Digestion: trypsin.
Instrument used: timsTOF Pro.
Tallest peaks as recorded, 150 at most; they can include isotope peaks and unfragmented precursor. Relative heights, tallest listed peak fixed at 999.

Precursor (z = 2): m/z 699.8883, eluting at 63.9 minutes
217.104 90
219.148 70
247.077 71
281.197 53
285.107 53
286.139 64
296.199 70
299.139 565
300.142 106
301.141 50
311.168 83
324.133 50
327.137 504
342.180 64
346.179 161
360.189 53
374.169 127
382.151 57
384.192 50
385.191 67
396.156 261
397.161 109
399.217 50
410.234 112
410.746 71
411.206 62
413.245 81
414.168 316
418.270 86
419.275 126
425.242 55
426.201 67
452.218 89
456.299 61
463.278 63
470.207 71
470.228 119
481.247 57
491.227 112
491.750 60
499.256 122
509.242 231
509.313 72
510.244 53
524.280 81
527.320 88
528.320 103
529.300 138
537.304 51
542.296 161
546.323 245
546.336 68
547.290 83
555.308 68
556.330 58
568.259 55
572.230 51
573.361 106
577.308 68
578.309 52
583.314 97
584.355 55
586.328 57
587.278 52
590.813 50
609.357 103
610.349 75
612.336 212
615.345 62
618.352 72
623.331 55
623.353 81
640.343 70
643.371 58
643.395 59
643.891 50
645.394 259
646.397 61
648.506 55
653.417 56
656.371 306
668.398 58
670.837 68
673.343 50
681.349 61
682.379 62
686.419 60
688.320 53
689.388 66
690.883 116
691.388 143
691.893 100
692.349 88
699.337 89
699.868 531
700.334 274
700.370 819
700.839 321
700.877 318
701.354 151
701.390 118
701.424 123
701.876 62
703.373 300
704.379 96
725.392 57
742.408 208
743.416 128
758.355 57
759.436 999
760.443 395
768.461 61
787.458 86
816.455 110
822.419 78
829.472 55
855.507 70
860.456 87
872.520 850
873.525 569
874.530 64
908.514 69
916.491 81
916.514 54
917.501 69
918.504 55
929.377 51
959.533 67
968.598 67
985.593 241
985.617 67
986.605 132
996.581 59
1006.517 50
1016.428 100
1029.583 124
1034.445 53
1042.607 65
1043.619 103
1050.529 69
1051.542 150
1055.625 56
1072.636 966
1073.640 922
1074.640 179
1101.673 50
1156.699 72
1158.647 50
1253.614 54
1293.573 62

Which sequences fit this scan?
{"YYSLLNVQSIAK": "99%"}

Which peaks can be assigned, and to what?
  418.270 y4
  546.323 y5 +Q
  645.394 y6 +V
  759.436 y7 +N
  872.520 y8 +L
  985.593 y9 +L
  1072.636 y10 +S
  618.352 y11++ +Y
  327.137 b2 +YY
  414.168 b3 +S
  640.343 b5 +LL
  528.320 y5-H2O
  529.300 y5-NH3
  742.408 y7-NH3
  855.507 y8-NH3
  1055.625 y10-NH3
  609.357 y11-H2O++
  396.156 b3-H2O
  509.242 b4-H2O
  1050.529 b9-H2O
  299.139 a2
  612.336 a5
  690.883 precursor-H2O++
  342.180 int(NVQ)
  300.142 a2 iso1
  397.161 b3-H2O iso1
  510.244 b4-H2O iso1
  646.397 y6 iso1
  691.388 precursor-H2O++ iso1
  691.893 precursor-H2O++ iso2
  743.416 y7-NH3 iso1
  760.443 y7 iso1
  873.525 y8 iso1
  874.530 y8 iso2
  986.605 y9 iso1
  1073.640 y10 iso1
  1074.640 y10 iso2

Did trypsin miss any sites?
Count: 0.

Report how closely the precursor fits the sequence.
The calculated m/z is 699.8850, so the error is +4.7 ppm.

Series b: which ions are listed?
b2, b3 and b5.

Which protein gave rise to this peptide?
HP domain-containing protein (EDS130_LOCUS16123, A0A814IK48, Adineta ricciae), residues 2392 to 2403.